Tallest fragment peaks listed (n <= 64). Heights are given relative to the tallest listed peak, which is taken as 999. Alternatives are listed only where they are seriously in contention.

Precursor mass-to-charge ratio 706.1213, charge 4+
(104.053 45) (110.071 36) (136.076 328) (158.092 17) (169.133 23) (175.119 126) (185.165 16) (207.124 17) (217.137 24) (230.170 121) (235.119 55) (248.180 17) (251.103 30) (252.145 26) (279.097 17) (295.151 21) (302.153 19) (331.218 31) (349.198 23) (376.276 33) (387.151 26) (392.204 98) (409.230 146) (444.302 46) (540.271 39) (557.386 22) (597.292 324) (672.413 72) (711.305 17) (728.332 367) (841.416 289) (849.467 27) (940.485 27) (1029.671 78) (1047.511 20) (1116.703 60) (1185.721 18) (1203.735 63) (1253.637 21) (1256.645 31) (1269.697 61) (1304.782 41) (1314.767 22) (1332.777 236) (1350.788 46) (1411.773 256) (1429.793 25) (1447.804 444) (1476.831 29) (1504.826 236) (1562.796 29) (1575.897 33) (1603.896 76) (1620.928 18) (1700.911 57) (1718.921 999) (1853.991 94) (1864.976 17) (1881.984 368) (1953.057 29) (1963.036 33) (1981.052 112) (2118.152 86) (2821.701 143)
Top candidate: [+229.1629]-TIIDK[+229.1629]SSEN[+0.9840]GVDYVIMGMPHR [0.98]
PTMs: a TMT 6/10/11-plex tag on the N-terminus, a TMT 6/10/11-plex tag on K5 and deamidation on N9 | Chemical formula: C117[13C]8H203N29[15N]2O38S2 | Precursor error: +0.2 ppm | Backbone bonds with an ion: 19 of 20 | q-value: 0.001 | From protein: 2-oxoglutarate dehydrogenase complex component E1 (OGDH, Q02218) | Protein's organism: Homo sapiens | Neutral mass: 2820.456 Da
Ions assigned:
104.053 immonium M
110.071 immonium H
136.076 immonium Y
158.092 y1-NH3
175.119 y1
207.124 internal PH-CO
230.170 intact tag
235.119 internal PH
251.103 internal DY-CO
279.097 internal DY
295.151 y2-NH3
302.153 internal IMG
331.218 b1
387.151 internal N[+0.9840]GVD
392.204 y3-NH3
409.230 y3
444.302 b2
540.271 y4
557.386 b3
597.292 y5
672.413 b4
711.305 y6-NH3
728.332 y6
841.416 y7
940.485 y8
1029.671 b5
1116.703 b6
1185.721 b7-H2O
1203.735 b7
1304.782 a8
1314.767 b8-H2O
1332.777 b8
1429.793 b9-H2O
1447.804 b9
1476.831 a10
1504.826 b10
1575.897 a11
1603.896 b11
1700.911 b12-H2O
1718.921 b12
1853.991 a13
1881.984 b13
1953.057 a14
1963.036 b14-H2O
1981.052 b14

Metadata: The sample derives from Homo sapiens. Conditions of this sample: material: esophageal biopsy; multiplexed: Barrett's esophagus, paired adjacent normal and non-Barrett's control biopsies. The protease used was trypsin. The instrument used was Q Exactive HF-X. Where isotope peaks gave a fragment's charge, it was converted to its singly charged m/z.